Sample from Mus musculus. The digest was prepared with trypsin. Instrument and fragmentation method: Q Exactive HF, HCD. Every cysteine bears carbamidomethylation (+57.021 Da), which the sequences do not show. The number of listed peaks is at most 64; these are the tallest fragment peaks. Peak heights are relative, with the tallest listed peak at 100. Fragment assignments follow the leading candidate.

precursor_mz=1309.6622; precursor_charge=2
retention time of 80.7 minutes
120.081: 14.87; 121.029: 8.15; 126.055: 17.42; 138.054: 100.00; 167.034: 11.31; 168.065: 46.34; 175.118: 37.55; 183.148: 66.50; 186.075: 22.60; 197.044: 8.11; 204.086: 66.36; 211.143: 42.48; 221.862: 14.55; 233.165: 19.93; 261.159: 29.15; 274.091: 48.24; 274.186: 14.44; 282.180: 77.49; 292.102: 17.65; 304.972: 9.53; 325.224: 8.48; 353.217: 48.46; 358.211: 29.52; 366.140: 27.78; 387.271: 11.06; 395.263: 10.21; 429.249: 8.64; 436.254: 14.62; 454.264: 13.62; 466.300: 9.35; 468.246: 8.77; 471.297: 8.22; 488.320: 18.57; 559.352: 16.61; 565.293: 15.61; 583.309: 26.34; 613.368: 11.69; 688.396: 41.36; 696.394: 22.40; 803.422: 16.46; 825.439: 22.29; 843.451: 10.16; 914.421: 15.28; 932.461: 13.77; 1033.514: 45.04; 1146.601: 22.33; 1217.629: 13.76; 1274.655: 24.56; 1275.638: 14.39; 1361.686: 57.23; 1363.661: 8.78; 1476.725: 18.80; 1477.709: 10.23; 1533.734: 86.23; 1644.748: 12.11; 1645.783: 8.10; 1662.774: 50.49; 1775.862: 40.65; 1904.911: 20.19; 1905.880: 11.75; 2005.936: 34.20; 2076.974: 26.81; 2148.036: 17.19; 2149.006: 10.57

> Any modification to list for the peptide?
Nope.

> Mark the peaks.
ion	m/z
immonium F	120.081
y1	175.118
int(PI-CO)	183.148
int(PI)	211.143
a2	233.165
b2	261.159
y2	274.186
int(PIA)	282.180
int(PIAA)	353.217
b3	358.211
y3	387.271
int(FPIA)	429.249
int(PIAAT)	454.264
b4	471.297
y4	488.320
y5	559.352
int(PIAATE)	583.309
b6	613.368
y6	688.396
y7	803.422
b8-H2O	825.439
b8	843.451
y8	932.461
y9	1033.514
y10	1146.601
y11	1217.629
y12	1274.655
y13	1361.686
y14	1476.725
y15	1533.734
y16-H2O	1644.748
y16	1662.774
y17	1775.862
y18	1904.911
y19	2005.936
y20	2076.974
y21	2148.036

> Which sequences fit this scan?
LFPIAATELEGDSGAITEDEATLVR, 99%

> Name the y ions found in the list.
y1, y2, y3, y4, y5, y6, y7, y8, y9, y10, y11, y12, y13, y14, y15, y16, y17, y18, y19, y20 and y21.

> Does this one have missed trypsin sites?
No missed cleavages.